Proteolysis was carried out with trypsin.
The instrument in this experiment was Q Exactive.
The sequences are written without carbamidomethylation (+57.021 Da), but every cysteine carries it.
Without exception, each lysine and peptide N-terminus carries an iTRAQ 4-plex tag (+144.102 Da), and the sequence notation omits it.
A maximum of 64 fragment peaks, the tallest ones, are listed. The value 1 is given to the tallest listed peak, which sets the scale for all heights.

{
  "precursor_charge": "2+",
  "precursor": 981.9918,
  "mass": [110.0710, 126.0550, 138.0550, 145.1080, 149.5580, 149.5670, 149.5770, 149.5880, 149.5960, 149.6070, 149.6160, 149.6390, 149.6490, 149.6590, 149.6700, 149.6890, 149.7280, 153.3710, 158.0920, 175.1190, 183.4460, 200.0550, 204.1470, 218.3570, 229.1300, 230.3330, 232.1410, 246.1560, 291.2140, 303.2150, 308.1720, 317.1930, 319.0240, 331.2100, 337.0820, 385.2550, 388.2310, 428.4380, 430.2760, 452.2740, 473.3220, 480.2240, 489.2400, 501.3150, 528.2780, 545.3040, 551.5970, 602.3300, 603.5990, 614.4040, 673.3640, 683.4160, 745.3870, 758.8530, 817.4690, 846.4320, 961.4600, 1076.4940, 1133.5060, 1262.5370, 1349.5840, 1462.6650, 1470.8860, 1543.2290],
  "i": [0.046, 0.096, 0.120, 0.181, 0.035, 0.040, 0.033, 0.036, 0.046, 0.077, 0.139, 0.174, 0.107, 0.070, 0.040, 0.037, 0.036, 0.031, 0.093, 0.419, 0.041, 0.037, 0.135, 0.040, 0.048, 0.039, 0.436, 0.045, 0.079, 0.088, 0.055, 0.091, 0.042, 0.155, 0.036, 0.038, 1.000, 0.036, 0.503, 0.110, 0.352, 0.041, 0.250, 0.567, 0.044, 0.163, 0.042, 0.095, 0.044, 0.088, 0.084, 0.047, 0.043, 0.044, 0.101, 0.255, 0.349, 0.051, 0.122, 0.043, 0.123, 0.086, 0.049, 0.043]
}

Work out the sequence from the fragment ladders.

From precursor m/z 981.9918 and charge 2+, the neutral mass comes to 1961.969 Da.

y series | from C-terminus | start H2O + H+ (19.018):
y1 175.1190: +156.1012 = R
y2 246.1560: +71.0370 = A
y3 317.1930: +71.0370 = A
y4 430.2760: +113.0830 = L/I
y5 545.3040: +115.0280 = D
y7 745.3870: +200.0830 = a gap, perhaps A + E
y8 846.4320: +101.0450 = T
y9 961.4600: +115.0280 = D
y10 1076.4940: +115.0340 = possibly D
y11 1133.5060: +57.0120 = G
y13 1349.5840: +216.0780 = a gap, perhaps D + T, or E + S
y14 1462.6650: +113.0810 = L/I
Beyond the last y ion, up to the whole peptide (MH+): 500.31 = an open gap

The b-ion series, read from the N-terminus, with a start of 1.007 (one proton):
b1 232.1410: +231.1337 = S with the terminal +144.10
b2 331.2100: +99.0690 = V
b3 388.2310: +57.0210 = G
b4 501.3150: +113.0840 = L/I
b5 614.4040: +113.0890 = L/I

Together the steps give SVGLL<gap 216.0780>G<gap 115.0340>DT<gap 200.0830>DLAAR, with each open stretch written as its mass. L is written for L/I.

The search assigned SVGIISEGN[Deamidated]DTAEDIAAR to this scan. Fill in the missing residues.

216.0780 Da is SE, whose residues add up to 216.075.
115.0340 Da is N[Deamidated], whose residues add up to 115.027.
200.0830 Da is AE, whose residues add up to 200.080.
Calculated mass 1961.966 Da; observed 1961.969 Da.

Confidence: 99%
Peak assignments:
| m/z | ion |
|---|---|
| 145.1080 | cleaved tag |
| 158.0920 | y1-NH3+ |
| 175.1190 | y1+ |
| 204.1470 | a1+ |
| 229.1300 | y2-NH3+ |
| 232.1410 | b1+ |
| 246.1560 | y2+ |
| 303.2150 | a2+ |
| 317.1930 | y3+ |
| 331.2100 | b2+ |
| 388.2310 | b3+ |
| 430.2760 | y4+ |
| 473.3220 | a4+ |
| 501.3150 | b4+ |
| 528.2780 | y5-NH3+ |
| 545.3040 | y5+ |
| 614.4040 | b5+ |
| 683.4160 | b6-H2O+ |
| 745.3870 | y7+ |
| 846.4320 | y8+ |
| 961.4600 | y9+ |
| 1076.4940 | y10+ |
| 1133.5060 | y11+ |
| 1349.5840 | y13+ |
| 1462.6650 | y14+ |